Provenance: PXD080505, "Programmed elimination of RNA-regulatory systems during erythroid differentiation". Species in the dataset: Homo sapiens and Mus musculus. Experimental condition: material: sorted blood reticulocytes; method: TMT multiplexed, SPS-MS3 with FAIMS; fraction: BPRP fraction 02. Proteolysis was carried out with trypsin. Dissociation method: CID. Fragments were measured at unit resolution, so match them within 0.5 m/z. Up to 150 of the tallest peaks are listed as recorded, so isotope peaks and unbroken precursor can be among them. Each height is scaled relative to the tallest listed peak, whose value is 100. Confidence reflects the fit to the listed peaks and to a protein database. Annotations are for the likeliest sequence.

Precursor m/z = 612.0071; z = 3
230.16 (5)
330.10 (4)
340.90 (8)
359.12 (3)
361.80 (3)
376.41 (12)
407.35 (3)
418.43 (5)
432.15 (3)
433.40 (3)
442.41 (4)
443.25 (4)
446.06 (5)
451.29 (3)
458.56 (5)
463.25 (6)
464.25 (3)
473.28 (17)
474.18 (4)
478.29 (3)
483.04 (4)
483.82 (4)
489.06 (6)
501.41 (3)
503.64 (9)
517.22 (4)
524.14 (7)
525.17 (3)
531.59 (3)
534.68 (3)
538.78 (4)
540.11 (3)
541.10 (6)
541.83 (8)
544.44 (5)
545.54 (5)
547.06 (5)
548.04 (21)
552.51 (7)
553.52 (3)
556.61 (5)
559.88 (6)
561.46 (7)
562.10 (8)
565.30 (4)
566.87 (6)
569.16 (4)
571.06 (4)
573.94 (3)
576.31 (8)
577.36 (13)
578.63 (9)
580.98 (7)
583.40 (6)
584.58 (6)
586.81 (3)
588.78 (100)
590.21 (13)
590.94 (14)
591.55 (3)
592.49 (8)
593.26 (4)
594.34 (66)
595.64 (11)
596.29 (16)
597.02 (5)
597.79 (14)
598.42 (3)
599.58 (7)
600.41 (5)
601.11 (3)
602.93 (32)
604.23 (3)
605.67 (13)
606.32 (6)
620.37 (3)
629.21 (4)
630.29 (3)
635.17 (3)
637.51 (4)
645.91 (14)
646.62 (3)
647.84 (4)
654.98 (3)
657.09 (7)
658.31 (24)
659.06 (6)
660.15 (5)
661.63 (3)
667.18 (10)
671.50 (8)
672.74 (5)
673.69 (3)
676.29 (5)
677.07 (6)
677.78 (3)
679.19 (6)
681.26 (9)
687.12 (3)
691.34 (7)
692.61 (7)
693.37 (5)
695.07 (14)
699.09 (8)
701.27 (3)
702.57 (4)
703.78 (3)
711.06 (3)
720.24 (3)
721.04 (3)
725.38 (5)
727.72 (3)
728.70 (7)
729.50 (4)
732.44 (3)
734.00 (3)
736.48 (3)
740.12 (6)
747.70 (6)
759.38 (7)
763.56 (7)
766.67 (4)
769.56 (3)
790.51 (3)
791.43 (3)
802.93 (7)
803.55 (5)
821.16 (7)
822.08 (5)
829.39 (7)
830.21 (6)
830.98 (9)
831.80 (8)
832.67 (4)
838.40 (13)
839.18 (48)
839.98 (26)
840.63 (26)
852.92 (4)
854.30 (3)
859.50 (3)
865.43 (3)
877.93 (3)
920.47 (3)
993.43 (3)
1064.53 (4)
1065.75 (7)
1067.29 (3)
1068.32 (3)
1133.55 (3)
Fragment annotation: 376.41 y1 +K(tmt) | 473.28 y2 +P | 658.31 y4 +NA | 503.64 y7^2 +PLD(na) | 1133.55 y9 +GA | 602.93 y10^2 +A | 695.07 y12^2 +AL | 517.22 b3 +(tmt)-SEA | 701.27 b5 +LA | 829.39 b7 +GA | 588.78 b10^2 +PLD(na) | 645.91 b11^2 +N | 681.26 b12^2 +A | 474.18 y2 isotope
Candidates, best first: {"(tmt)-SEALAGAPLDNAPK(tmt) with a sodium ion in place of a proton (+21.982 Da); the site is not settled": 0.90}
Source protein: Large ribosomal subunit protein bL12m (Mrpl12, Q9DB15) | Location: 46-59 | Species: Mus musculus | Observed mass: 1832.999 Da